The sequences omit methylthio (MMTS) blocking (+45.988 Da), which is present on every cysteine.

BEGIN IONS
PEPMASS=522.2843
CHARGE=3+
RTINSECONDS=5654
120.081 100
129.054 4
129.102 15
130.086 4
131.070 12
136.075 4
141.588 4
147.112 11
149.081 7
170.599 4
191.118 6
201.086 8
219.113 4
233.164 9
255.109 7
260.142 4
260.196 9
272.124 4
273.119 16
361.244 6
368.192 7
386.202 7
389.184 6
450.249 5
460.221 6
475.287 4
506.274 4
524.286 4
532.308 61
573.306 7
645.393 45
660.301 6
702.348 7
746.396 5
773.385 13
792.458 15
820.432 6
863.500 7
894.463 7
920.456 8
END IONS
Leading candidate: MKEIAEAFLGNTIK, probability 0.99
Mods: none | Formula: C70H117N17O21S | Monoisotopic mass: 1563.8331 Da | Bonds covered: 11 of 13 | Precursor neutral mass: 1563.831 Da | Order taken from the database: M1-K2, I4-A5
Interpreted peaks:
- 120.081: F immonium
- 532.308: y5
- 645.393: y6
- 273.119: GNT internal
- 129.102: y1-H2O
- 792.458: y7
- 773.385: b7
- 147.112: y1
- 260.196: y2
- 201.086: AE internal
- 920.456: b8
- 863.500: y8
- 386.202: LGNT internal
- 702.348: b6
- 255.109: GNT-H2O internal
- 573.306: b5
- 361.244: y3
- 389.184: b3
- 191.118: AF-CO internal
- 272.124: AEA internal
- 475.287: y4
- 130.086: y1-NH3
- 260.142: b2
- 219.113: AF internal

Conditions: This sample is of Marchantia polymorpha origin. Digestion was done with trypsin. Instrument and fragmentation method: Orbitrap Exploris 480, HCD.